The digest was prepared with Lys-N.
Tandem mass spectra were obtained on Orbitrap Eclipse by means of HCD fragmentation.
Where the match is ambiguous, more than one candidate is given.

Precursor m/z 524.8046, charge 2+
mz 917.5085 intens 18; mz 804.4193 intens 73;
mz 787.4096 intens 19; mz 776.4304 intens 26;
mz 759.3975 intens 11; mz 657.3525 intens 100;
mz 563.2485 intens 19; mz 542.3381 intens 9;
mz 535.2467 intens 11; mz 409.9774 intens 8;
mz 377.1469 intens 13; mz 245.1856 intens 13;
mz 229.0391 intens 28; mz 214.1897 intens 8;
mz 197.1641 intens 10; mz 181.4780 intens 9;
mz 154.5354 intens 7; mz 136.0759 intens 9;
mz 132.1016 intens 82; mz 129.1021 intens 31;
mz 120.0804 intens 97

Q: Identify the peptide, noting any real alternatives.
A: KISVNDFII, 0.99

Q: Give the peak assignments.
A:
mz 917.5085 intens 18 b8; mz 804.4193 intens 73 b7;
mz 787.4096 intens 19 b7-NH3; mz 776.4304 intens 26 a7;
mz 759.3975 intens 11 none; mz 657.3525 intens 100 b6;
mz 563.2485 intens 19 none; mz 542.3381 intens 9 b5;
mz 535.2467 intens 11 none; mz 409.9774 intens 8 none;
mz 377.1469 intens 13 NDF internal; mz 245.1856 intens 13 y2;
mz 229.0391 intens 28 none; mz 214.1897 intens 8 a2;
mz 197.1641 intens 10 none; mz 181.4780 intens 9 none;
mz 154.5354 intens 7 none; mz 136.0759 intens 9 none;
mz 132.1016 intens 82 y1; mz 129.1021 intens 31 none;
mz 120.0804 intens 97 imm F

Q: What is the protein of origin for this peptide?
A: Dihydrolipoyllysine-residue acetyltransferase component of pyruvate dehydrogenase complex, mitochondrial (DLAT, P10515), residues 473 to 481.